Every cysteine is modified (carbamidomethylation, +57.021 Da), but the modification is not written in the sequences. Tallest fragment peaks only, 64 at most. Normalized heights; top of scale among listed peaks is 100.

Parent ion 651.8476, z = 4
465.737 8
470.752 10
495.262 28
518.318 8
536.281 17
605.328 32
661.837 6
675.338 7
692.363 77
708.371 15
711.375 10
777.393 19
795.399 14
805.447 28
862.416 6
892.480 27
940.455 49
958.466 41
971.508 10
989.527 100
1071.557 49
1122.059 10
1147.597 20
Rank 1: TQHLDLSYLLSSVGTPSLSSTEIR
Estimated probability: 90%
Modified residues: none; Chemical formula: C113H186N30O40; Precursor mass error: +6.5 ppm; Matched intensity: 90%; Cleavages seen: 10 of 23; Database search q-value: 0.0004; Order not shown by the fragments: T1-L6, L10-V13, G14-T15, S20-R24
Fragment assignments: 495.262: y9++ | 536.281: b9++ | 605.328: y5 | 675.338: y6-NH3 | 692.363: y6 | 708.371: b6 | 777.393: b7-H2O | 795.399: b7 | 805.447: y7 | 892.480: y8 | 940.455: b8-H2O | 958.466: b8 | 971.508: y9-H2O | 989.527: y9 | 1071.557: b9 | 1147.597: y11

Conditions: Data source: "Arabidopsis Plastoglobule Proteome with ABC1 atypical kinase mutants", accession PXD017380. This sample is of Arabidopsis thaliana origin. Digestion protease: trypsin. Data acquired on Q Exactive.